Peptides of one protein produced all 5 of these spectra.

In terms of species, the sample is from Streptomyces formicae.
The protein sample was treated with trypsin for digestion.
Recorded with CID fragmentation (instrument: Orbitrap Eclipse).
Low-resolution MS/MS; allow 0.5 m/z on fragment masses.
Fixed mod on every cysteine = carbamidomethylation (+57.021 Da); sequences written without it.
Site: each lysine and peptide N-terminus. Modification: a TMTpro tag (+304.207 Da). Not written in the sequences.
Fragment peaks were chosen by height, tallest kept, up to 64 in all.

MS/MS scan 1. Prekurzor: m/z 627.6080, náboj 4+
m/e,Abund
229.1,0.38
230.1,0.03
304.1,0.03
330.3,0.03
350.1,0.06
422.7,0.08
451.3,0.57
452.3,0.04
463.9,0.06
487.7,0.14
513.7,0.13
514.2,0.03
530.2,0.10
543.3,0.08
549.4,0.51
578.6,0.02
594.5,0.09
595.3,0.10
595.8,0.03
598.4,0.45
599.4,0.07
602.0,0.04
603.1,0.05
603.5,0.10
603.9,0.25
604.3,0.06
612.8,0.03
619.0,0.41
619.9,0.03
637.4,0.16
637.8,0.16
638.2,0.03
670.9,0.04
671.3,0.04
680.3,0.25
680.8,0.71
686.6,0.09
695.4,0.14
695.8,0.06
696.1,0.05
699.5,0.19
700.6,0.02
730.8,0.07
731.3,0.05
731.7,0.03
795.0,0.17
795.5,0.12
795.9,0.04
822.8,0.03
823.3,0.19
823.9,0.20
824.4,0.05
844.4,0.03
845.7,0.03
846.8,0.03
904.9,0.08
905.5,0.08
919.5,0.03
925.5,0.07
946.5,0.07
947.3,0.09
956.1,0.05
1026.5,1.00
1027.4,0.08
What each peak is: 451.3 (y1), 598.4 (y2), 699.5 (y3), 919.5 (y5), 1026.5 (b4), 513.7 (b4(2+)), 595.3 (b5(2+)), 695.4 (b7(2+)), 795.0 (b9(2+)), 823.9 (b10(2+)), 686.6 (b7-H2O(2+)), 452.3 (y1 13C), 599.4 (y2 13C), 700.6 (y3 13C), 1027.4 (b4 13C)
Matches:
1) KFAAYAEAQGYTFK: near certain, 99%

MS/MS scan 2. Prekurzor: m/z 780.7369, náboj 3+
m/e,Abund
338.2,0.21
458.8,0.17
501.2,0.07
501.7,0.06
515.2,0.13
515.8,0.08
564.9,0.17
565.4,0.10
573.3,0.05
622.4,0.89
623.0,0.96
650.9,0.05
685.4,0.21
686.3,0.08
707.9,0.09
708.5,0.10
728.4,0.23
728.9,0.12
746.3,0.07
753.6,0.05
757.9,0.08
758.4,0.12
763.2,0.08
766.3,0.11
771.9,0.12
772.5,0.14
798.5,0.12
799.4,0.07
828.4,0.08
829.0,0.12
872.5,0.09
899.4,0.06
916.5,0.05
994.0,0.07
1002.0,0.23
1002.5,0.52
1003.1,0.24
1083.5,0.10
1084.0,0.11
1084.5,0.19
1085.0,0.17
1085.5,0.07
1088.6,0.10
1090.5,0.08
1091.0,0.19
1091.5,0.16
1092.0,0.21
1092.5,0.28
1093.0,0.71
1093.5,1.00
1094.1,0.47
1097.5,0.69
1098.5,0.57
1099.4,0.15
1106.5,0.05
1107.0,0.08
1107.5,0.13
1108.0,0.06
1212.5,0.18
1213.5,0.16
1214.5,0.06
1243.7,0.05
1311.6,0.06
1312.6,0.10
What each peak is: 338.2 (y2), 685.4 (y5), 798.5 (y6), 1097.5 (y9), 1212.5 (y10), 1311.6 (y11), 916.5 (b5), 458.8 (b5(2+)), 515.2 (b6(2+)), 564.9 (b7(2+)), 1243.7 (b8), 622.4 (b8(2+)), 650.9 (b9(2+)), 707.9 (b10(2+)), 771.9 (b11(2+)), 828.4 (b12(2+)), 872.5 (b13(2+)), 1002.5 (b15(2+)), 1084.0 (b16(2+)), 573.3 (b2-NH3), 899.4 (b5-NH3), 686.3 (y5 13C), 799.4 (y6 13C), 1098.5 (y9 13C), 1213.5 (y10 13C)
Matches:
1) REPTQIVDGNQISMEYR: near certain, 99%

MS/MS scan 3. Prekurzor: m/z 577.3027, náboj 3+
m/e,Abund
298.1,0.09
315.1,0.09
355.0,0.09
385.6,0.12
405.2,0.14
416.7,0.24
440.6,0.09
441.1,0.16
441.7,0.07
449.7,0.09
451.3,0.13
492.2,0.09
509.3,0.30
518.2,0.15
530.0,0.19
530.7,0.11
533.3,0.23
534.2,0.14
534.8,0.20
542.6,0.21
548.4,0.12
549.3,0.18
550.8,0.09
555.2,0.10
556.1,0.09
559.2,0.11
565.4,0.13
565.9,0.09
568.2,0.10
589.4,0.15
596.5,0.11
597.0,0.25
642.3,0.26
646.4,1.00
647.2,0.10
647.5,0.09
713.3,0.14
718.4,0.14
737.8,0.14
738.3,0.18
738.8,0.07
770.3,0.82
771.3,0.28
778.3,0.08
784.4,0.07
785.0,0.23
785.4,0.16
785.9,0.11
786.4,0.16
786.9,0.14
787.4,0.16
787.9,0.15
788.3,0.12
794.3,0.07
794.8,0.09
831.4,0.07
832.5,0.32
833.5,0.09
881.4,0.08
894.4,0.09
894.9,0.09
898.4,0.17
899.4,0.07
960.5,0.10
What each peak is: 555.2 (y4), 642.3 (y5), 713.3 (y6), 770.3 (y7), 385.6 (y7(2+)), 898.4 (y8), 449.7 (y8(2+)), 533.3 (b2), 646.4 (b3), 832.5 (b4), 960.5 (b5), 509.3 (b6(2+)), 778.3 (b11(2+)), 771.3 (y7 13C), 833.5 (b4 13C), 899.4 (y8 13C)
Matches:
1) LDIWQGASDQHR: near certain, 99%

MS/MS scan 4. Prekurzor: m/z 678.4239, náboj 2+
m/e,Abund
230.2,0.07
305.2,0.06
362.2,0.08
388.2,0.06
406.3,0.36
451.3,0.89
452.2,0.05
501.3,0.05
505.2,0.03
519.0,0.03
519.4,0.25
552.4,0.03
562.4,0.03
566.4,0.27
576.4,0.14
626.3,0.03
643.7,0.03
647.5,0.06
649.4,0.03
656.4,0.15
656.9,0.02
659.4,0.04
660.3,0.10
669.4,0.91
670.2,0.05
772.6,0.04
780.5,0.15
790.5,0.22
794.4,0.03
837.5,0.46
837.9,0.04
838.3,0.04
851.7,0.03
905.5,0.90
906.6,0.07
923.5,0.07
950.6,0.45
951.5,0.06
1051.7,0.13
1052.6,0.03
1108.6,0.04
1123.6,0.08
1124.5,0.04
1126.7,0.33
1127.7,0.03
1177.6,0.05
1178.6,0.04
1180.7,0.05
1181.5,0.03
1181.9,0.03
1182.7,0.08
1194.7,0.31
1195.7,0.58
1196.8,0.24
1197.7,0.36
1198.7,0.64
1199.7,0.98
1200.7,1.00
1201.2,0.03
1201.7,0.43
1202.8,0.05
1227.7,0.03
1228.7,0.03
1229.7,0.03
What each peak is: 451.3 (y1), 566.4 (y2), 780.5 (y4), 837.5 (y5), 950.6 (y6), 406.3 (b1), 519.4 (b2), 576.4 (b3), 790.5 (b5), 905.5 (b6), 501.3 (b2-H2O), 659.4 (b4-H2O), 660.3 (b4-NH3), 772.6 (b5-H2O), 649.4 (a4), 669.4 (p-H2O(2+)), 452.2 (y1 13C), 906.6 (b6 13C), 951.5 (y6 13C)
Matches:
1) TIGTLDK: near certain, 99%

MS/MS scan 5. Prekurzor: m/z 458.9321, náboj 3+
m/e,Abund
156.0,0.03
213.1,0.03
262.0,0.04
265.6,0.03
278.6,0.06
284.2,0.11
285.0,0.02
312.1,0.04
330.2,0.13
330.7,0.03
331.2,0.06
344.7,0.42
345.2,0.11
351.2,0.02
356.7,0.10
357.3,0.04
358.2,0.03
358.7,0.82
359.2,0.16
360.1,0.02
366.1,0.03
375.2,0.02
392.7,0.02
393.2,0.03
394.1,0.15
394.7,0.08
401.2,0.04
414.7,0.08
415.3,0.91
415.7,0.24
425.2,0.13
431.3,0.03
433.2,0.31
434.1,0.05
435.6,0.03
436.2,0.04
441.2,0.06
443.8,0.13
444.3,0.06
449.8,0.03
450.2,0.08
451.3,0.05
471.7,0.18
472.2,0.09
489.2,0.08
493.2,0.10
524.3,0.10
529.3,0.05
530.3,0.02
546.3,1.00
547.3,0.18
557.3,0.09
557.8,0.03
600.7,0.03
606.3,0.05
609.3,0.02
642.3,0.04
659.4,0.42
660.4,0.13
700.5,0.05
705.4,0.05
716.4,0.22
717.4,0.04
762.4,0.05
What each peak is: 262.0 (y2), 375.2 (y3), 489.2 (y4), 546.3 (y5), 659.4 (y6), 330.2 (y6(2+)), 471.7 (y8(2+)), 433.2 (b1), 716.4 (b3), 358.7 (b3(2+)), 415.3 (b4(2+)), 443.8 (b5(2+)), 557.3 (b7(2+)), 434.1 (b1 13C), 547.3 (y5 13C), 660.4 (y6 13C), 717.4 (b3 13C)
Matches:
1) QPWLGNLSR: near certain, 99%

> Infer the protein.
Secreted tripeptidyl aminopeptidase (KY5_2903c, A0A291Q868).

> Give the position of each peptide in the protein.
REPTQIVDGNQISMEYR (123-139), LDIWQGASDQHR (154-165), KFAAYAEAQGYTFK (254-267), TIGTLDK (268-274), QPWLGNLSR (350-358).

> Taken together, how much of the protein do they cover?
The peptides cover 59 of the 483 residues, i.e. 12%.